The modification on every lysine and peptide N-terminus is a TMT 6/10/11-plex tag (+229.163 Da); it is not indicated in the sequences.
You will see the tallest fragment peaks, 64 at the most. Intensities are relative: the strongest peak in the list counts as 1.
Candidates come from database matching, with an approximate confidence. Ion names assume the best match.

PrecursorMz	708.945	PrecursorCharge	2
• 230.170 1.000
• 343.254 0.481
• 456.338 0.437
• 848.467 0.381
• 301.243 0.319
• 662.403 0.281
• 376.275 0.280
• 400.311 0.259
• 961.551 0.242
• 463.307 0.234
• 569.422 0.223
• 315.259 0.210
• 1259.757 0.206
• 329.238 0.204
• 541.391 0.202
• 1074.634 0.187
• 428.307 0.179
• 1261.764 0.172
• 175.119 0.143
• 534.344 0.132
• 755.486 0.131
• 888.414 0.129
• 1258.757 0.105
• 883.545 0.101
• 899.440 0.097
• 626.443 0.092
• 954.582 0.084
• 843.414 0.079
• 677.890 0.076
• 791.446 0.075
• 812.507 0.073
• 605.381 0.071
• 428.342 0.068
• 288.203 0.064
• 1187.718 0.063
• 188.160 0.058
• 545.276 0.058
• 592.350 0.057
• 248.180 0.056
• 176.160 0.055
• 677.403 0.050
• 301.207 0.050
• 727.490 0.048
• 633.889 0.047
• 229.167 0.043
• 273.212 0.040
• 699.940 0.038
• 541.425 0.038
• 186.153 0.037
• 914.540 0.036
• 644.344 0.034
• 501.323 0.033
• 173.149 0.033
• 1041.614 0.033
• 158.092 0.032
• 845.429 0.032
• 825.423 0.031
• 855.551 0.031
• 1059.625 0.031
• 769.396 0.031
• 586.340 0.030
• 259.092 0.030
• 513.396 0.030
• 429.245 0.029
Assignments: 376.275 [y1] | 463.307 [y2] | 534.344 [y3] | 605.381 [y4] | 662.403 [y5] | 791.446 [y6] | 848.467 [y7] | 961.551 [y8] | 1074.634 [y9] | 343.254 [b1] | 456.338 [b2] | 569.422 [b3] | 626.443 [b4] | 755.486 [b5] | 812.507 [b6] | 883.545 [b7] | 954.582 [b8] | 1041.614 [b9] | 315.259 [a1] | 428.342 [a2] | 541.425 [a3] | 727.490 [a5] | 855.551 [a7] | 699.940 [precursor-H2O++] | 230.170 [cleaved tag]
Peptide matches:
1) LLLGEGAASK - firm, 99%
Mods: only the fixed ones
Calculated mass: 1415.8754 Da
Intensity explained: 60%
Bond coverage: 9 of 9
Protein match: Aquaporin (AQP, Q7KY01)
Location: 263-272
Organism: Drosophila melanogaster
Order not fixed by the main ion series: none

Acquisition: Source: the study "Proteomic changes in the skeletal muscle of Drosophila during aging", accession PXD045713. The sample was sourced from Drosophila melanogaster. Proteins were proteolysed with trypsin. Instrument: Orbitrap Fusion; fragmentation: HCD.